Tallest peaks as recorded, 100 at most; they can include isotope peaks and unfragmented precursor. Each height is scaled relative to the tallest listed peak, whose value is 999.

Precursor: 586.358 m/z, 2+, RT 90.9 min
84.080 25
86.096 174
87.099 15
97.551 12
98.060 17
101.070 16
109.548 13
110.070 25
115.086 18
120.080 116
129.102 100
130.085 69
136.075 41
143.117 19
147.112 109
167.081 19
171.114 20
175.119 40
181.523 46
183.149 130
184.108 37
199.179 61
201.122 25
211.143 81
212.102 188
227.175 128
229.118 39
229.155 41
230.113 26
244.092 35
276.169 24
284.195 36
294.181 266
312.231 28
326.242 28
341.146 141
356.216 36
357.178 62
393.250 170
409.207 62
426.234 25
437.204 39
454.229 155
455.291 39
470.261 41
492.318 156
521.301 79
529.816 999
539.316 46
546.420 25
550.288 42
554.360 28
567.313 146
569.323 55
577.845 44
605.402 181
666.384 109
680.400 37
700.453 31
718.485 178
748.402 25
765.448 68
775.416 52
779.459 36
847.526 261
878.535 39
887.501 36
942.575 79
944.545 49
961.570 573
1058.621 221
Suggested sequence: LPNELLVVFK
Conf.: 99%
Calculated mass: 1170.7012 Da; Matched intensity: 85%; Bonds covered: 9 of 9; From protein: Myosin H (TGME49_243250, A0A125YQD4); Location: 593-602; Residues whose order the peaks leave open: none
Ion assignments: 529.816 y9 2+ | 961.570 y8 | 294.181 y2 | 847.526 y7 | 1058.621 y9 | 212.102 internal PN | 605.402 y5 | 718.485 y6 | 86.096 Imm-L/I | 393.250 y3 | 492.318 y4 | 454.229 b4 | 567.313 b5 | 341.146 internal PNE | 183.149 a2 | 227.175 internal LL | 120.080 Imm-F | 147.112 y1 | 666.384 internal PNELLV | 129.102 y1-H2O | 211.143 b2 | 521.301 y9-NH3 2+ | 130.085 y1-NH3 | 357.178 internal NEL | 199.179 internal LL-CO | 944.545 y8-NH3 | 539.316 a5 | 577.845 prec-NH3 2+ | 550.288 b5-NH3 | 470.261 internal NELL | 437.204 b4-NH3 | 878.535 b8 | 184.108 internal PN-CO | 680.400 b6 | 779.459 b7 | 356.216 internal ELL | 244.092 internal NE | 326.242 internal LLV | 426.234 a4 | 84.080 Imm-K-NH3 | 276.169 y2-H2O | 87.099 Imm-L/I M+1

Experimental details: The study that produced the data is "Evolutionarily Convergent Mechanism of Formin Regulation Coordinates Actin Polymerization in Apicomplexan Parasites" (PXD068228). Sample origin: Toxoplasma gondii ME49. Experimental condition: strain: ME49; extract: in-gel tryptic digest. Cleavage enzyme: trypsin. These spectra were measured on Orbitrap Eclipse.